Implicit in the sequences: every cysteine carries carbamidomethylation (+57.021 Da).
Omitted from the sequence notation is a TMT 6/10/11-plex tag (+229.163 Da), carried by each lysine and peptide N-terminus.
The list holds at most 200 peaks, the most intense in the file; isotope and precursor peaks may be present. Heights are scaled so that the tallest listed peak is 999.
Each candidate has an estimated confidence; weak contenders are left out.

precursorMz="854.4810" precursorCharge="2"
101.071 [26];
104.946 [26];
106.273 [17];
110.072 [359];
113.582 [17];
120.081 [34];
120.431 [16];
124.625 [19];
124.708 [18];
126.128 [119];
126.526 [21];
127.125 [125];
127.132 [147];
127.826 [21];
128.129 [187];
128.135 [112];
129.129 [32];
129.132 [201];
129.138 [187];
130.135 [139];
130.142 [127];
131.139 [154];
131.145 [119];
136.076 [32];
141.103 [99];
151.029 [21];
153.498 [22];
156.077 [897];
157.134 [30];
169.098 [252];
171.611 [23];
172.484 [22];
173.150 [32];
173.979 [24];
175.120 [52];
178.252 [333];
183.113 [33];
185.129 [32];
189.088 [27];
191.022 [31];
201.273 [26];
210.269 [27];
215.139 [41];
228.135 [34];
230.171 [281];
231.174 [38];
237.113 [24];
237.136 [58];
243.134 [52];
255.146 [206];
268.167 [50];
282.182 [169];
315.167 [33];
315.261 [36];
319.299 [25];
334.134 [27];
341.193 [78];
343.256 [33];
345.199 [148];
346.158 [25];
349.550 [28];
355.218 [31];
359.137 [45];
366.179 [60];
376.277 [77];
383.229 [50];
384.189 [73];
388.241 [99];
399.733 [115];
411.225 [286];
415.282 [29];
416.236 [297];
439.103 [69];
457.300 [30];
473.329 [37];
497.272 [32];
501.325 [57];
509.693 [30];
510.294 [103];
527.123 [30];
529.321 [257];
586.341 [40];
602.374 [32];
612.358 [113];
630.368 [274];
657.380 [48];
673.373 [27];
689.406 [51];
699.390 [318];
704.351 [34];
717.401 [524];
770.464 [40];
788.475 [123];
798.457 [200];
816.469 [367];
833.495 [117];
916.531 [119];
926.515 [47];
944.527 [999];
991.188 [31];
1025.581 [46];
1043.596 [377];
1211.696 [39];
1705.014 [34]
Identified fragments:
mz,ion
156.08,y1
255.15,y2
384.19,y3
497.27,y4
345.20,b1
416.24,b2
529.32,b3
630.37,b4
717.40,b5
816.47,b6
944.53,b7
1043.60,b8
1211.70,b10
237.14,y2-H2O
366.18,y3-H2O
673.37,y13-H2O^2
612.36,b4-H2O
699.39,b5-H2O
798.46,b6-H2O
926.52,b7-H2O
1025.58,b8-H2O
388.24,a2
501.33,a3
602.37,a4
689.41,a5
788.48,a6
916.53,a7
141.10,internal PA-CO
157.13,internal AI-CO
169.10,internal PA
185.13,internal AI
189.09,internal TS
215.14,internal IT
228.14,internal VQ
243.13,internal IE
268.17,internal VPA
282.18,internal PAI
315.17,internal SVQ
411.23,internal PAIE
510.29,internal PAIEV
101.07,imm(Q)
110.07,imm(H)
230.17,tag ion
126.13,tag reporter
127.13,tag reporter
127.13,tag reporter
128.13,tag reporter
128.14,tag reporter
129.13,tag reporter
129.13,tag reporter
129.14,tag reporter
130.14,tag reporter
130.14,tag reporter
131.14,tag reporter
131.15,tag reporter
231.17,tag ion M+1
Assignment: DAITSVQVPAIEVH
Probability correct: 99%
Modifications: only the fixed ones; Chemical formula: C73[13C]4H127N18[15N]O24; Calculated mass: 1706.9406 Da; Error: +4.0 ppm; Share of listed intensity explained: 82%; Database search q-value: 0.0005; Protein's organism: Desulfitobacterium hafniense; Cleavage: one end was not made by the enzyme; Stretches of unproven order: P9-A10

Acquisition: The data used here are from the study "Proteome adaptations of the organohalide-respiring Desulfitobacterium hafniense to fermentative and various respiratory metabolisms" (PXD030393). Sample species: Desulfitobacterium hafniense DCB-2. Sample details: strain: DCB-2; material: cells; extract: OFF-Gel peptide fraction; fraction: 01. The protease here was trypsin. Acquisition details: instrument Orbitrap Fusion Lumos, fragmentation HCD.